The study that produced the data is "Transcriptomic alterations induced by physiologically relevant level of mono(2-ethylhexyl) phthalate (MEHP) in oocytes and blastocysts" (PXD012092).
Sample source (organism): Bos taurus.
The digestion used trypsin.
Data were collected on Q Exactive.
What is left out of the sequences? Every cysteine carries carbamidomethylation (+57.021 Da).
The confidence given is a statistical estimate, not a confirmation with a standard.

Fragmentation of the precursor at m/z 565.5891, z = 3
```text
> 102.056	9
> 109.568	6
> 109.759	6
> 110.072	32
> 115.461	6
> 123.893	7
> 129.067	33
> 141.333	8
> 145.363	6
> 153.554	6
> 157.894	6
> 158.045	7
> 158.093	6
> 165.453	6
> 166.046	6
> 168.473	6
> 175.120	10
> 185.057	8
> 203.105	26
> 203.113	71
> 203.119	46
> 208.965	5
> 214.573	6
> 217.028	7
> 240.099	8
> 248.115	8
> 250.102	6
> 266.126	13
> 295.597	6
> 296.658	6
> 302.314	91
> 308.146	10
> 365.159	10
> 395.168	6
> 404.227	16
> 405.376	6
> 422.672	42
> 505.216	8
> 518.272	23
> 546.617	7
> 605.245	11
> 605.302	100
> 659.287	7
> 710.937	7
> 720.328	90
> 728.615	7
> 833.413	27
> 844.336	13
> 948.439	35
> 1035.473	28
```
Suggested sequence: EQHQHSDLDSNQTR
Match confidence: confident
Alternative assignments: n/a
Calculated monoisotopic mass: 1693.7404 Da; Precursor error: +3.0 ppm; Bond coverage: 9 of 13; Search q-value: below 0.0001; Protein: Cytoskeleton-associated protein 5 (CKAP5, A0AAA9T894); Protein positions: 1989-2002
Peaks accounted for: 605.30: y5, 720.33: y6, 422.67: b7-H2O++, 948.44: y8, 110.07: imm H, 1035.47: y9, 833.41: y7, 518.27: y4, 404.23: y3, 844.34: b7-H2O, 266.13: internal QH, 175.12: y1, 365.16: b6-H2O++, 102.06: a1, 240.10: b2-H2O, 505.22: b4-H2O, 395.17: b3, 158.09: y1-NH3